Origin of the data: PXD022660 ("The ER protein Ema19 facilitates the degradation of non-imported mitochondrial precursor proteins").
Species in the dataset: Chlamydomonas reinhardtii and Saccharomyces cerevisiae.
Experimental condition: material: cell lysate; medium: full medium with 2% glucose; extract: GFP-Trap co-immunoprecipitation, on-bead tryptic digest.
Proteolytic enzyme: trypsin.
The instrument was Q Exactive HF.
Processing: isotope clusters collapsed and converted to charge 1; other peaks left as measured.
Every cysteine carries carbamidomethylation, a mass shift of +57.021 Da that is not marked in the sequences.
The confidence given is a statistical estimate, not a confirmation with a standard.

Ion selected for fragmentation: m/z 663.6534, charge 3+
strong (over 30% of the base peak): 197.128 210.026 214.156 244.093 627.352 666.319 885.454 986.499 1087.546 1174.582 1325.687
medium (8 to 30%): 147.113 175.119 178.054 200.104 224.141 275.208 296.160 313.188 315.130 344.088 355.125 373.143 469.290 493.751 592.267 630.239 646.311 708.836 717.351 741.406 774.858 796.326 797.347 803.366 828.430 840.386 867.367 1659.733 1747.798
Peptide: QLAQDQMSTTGSNSAGHKK
How sure: 99%
Modified residues: none
Calculated monoisotopic mass: 1987.9382 Da
Precursor mass error: +0.1 ppm
Intensity explained: 68%
Cleavages seen: 14 of 18
Protein: Clustered mitochondria protein 1 (CLU1, Q03690)
Protein's organism: Saccharomyces cerevisiae
Precursor neutral mass: 1987.938 Da
Order not shown by the fragments: Q1-L2, Q6-M7, S14-A15, G16-H17
Peak labels: 147.113 (y1), 275.208 (y2), 469.290 (y4), 627.352 (y6), 741.406 (y7), 828.430 (y8), 885.454 (y9), 986.499 (y10), 493.751 (y10^2), 1087.546 (y11), 1174.582 (y12), 717.351 (y14^2), 774.858 (y15^2), 1747.798 (y17), 313.188 (b3), 708.836 (y14-NH3^2), 1659.733 (y16-NH3), 224.141 (b2-H2O), 296.160 (b3-NH3), 666.319 (b6-H2O), 797.347 (b7-H2O), 214.156 (a2), 200.104 (int AQ), 244.093 (int QD), 315.130 (int AQD)